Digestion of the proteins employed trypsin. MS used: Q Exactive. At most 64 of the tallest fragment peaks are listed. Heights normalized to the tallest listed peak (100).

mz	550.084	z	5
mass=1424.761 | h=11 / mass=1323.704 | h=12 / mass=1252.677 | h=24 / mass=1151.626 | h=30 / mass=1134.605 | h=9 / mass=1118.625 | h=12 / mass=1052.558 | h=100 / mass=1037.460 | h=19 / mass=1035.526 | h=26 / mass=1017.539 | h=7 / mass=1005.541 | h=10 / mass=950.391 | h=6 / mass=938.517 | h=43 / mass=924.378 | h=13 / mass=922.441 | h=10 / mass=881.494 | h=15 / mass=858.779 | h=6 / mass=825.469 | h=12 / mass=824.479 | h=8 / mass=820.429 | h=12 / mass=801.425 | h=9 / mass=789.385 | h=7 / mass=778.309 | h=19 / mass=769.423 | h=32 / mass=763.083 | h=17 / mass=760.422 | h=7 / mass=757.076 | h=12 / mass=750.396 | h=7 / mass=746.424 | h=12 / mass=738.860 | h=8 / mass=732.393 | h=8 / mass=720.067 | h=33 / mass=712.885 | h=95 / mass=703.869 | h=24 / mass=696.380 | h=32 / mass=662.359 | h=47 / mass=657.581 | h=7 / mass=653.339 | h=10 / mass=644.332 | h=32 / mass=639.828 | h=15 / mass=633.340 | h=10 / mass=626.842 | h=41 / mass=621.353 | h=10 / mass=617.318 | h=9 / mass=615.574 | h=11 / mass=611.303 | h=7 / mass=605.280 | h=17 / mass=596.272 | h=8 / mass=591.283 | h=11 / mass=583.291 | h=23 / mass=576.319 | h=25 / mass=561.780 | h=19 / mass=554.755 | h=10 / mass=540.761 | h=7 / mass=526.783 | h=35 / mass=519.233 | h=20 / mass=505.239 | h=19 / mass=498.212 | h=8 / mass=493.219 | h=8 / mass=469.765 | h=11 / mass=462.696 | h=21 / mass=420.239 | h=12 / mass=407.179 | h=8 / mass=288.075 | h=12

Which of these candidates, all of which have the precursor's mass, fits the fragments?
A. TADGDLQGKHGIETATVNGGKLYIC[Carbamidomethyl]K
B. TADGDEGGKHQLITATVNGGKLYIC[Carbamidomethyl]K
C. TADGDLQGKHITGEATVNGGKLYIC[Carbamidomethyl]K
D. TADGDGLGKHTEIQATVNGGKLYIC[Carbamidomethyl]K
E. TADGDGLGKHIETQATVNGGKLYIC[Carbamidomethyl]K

B

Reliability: 99%
Peak assignments: 583.291 is y_4, 696.380 is y_5, 824.479 is y_6, 881.494 is y_7, 938.517 is y_8, 469.765 is y_8 2+, 1052.558 is y_9, 526.783 is y_9 2+, 1151.626 is y_10, 576.319 is y_10 2+, 1252.677 is y_11, 626.842 is y_11 2+, 1323.704 is y_12, 662.359 is y_12 2+, 1424.761 is y_13, 712.885 is y_13 2+, 769.423 is y_14 2+, 720.067 is y_20 3+, 763.083 is y_21 3+, 801.425 is y_22 3+, 820.429 is y_23 3+, 858.779 is y_24 3+, 605.280 is b_12 2+, 1035.526 is y_9-NH3, 1134.605 is y_10-NH3, 760.422 is y_14-H2O 2+, 950.391 is b_10-H2O, 596.272 is b_12-H2O 2+, 738.860 is b_15-H2O 2+, 789.385 is b_16-H2O 2+